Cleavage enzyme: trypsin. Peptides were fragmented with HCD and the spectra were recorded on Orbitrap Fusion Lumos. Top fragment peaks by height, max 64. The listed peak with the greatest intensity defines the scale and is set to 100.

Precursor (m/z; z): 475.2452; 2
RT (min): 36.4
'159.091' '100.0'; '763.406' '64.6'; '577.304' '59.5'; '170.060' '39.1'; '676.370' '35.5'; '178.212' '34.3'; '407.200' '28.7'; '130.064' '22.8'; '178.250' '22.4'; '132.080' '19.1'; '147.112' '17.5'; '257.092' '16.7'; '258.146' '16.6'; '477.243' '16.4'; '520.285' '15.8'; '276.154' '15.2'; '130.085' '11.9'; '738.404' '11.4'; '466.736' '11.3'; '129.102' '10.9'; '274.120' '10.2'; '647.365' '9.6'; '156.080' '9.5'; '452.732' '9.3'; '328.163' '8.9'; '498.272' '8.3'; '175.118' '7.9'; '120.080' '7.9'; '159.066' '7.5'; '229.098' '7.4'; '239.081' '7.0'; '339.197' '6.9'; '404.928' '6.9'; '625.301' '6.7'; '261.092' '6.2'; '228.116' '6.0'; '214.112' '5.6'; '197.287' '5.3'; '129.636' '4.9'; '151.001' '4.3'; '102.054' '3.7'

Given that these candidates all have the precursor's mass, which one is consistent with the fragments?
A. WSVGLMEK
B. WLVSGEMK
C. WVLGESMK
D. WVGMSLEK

Final answer: A, WSVGLMEK.

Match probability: 0.99
Annotated peaks:
- 102.054: imm. E
- 129.102: y_1-H2O
- 130.085: y_1-NH3
- 147.112: y_1
- 159.091: imm. W
- 258.146: y_2-H2O
- 261.092: int ME
- 274.120: b_2
- 276.154: y_2
- 407.200: y_3
- 466.736: prec-NH3++
- 520.285: y_4
- 577.304: y_5
- 676.370: y_6
- 763.406: y_7